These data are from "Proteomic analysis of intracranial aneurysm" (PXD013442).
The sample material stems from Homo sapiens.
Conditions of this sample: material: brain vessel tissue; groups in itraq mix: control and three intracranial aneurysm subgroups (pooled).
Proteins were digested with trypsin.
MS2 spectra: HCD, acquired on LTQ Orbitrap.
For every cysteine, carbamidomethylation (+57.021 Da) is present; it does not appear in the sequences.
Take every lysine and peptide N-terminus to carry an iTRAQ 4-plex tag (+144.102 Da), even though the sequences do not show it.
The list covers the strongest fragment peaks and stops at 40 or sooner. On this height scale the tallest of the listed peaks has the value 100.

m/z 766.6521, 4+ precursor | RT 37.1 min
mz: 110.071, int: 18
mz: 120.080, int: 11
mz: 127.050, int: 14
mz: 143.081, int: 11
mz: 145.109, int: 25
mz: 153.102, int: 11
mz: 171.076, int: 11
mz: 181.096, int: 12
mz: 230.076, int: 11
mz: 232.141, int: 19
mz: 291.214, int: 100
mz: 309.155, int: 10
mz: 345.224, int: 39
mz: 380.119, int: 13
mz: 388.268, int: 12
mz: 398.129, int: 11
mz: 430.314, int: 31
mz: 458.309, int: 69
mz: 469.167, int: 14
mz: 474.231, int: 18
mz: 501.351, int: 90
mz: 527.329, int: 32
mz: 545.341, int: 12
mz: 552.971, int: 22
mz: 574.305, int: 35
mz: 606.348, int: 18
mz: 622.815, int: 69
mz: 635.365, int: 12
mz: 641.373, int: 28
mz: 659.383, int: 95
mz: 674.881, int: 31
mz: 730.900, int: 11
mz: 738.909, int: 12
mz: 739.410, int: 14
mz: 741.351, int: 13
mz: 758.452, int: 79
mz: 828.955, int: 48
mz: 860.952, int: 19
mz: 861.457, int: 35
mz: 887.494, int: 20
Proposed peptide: SLLSNVEGDNAVPM[+15.9949]QHNNRPTQPLK
How sure: 0.99
Elemental formula: C124[13C]6H215N39[15N]2O42S | Explained intensity: 76% | Measured neutral mass: 3062.579 Da
Fragment annotation: y1 (291.214) | b5 (659.383) | y3 (501.351) | b6 (758.452) | b3 (458.309) | y13-CH4SO(2+) (828.955) | b2 (345.224) | y13(3+) (574.305) | y13(2+) iso1 (861.457) | b4-H2O (527.329) | a3 (430.314) | y10(2+) (674.881) | b5-H2O (641.373) | whole tag (145.109) | b7 (887.494) | b1 (232.141) | y13(2+) (860.952) | y9(2+) (606.348) | imm(H) (110.071) | y11(2+) iso1 (739.410) | b4 (545.341) | y11(2+) (738.909) | int(DN) (230.076)